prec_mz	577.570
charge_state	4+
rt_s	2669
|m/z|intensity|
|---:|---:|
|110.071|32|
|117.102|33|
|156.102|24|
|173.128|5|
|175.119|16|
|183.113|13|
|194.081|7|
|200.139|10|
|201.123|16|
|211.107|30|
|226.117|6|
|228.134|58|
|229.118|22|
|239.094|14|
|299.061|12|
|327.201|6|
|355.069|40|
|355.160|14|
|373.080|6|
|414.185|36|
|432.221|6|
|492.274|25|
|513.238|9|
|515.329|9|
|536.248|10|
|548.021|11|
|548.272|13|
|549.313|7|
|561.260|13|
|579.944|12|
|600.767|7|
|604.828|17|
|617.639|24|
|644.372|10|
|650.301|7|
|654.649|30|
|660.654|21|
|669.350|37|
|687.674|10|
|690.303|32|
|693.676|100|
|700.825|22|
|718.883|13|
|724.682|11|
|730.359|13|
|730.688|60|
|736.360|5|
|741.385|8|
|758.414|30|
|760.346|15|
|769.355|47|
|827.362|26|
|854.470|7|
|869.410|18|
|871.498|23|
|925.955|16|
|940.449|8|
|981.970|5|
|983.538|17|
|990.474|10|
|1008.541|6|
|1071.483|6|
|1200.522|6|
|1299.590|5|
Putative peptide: HPIK[Lactyl]HQGLPQEVLNENLLR - 0.35
Annotated peaks:
110.07  Imm-H
175.12  y1
327.20  int. VLN
355.16  int. PQE
492.27  b8^2+
515.33  y4
604.83  b10^2+
644.37  y5
669.35  b11^2+
718.88  b12^2+
741.39  y6-NH3
758.41  y6
854.47  y7-NH3
871.50  y7
983.54  b8

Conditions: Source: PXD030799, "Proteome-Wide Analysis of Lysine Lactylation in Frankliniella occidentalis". Sample from Frankliniella sp. BIOUG14947-G11. Recorded for this sample: material: whole insect; extract: anti-lactyllysine immunoaffinity enrichment. Proteins were subjected to digestion with trypsin. Setup: Q Exactive HF, HCD.